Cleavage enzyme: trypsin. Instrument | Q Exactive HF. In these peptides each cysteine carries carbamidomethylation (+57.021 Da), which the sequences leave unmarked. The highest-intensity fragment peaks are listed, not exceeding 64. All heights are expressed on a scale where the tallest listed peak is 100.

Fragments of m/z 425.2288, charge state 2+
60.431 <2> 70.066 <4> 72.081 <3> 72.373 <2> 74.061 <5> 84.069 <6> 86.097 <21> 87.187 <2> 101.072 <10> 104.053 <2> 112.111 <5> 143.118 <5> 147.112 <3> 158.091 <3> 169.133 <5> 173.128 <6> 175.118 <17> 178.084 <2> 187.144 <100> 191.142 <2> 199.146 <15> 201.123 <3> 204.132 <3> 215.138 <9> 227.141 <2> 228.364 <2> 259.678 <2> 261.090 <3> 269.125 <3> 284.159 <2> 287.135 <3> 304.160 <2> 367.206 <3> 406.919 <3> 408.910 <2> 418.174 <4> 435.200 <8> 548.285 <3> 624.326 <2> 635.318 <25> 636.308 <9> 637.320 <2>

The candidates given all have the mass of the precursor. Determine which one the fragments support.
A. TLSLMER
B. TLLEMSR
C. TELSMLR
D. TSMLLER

A, peptide TLSLMER.

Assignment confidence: 99%
Peak annotations: 175.118 = y1, 304.160 = y2, 435.200 = y3, 548.285 = y4, 635.318 = y5, 215.138 = b2, 158.091 = y1-NH3, 287.135 = y2-NH3, 418.174 = y3-NH3, 284.159 = b3-H2O, 74.061 = a1, 187.144 = a2, 173.128 = int(LS-CO), 201.123 = int(LS), 261.090 = int(ME), 86.097 = L/I immonium, 104.053 = M immonium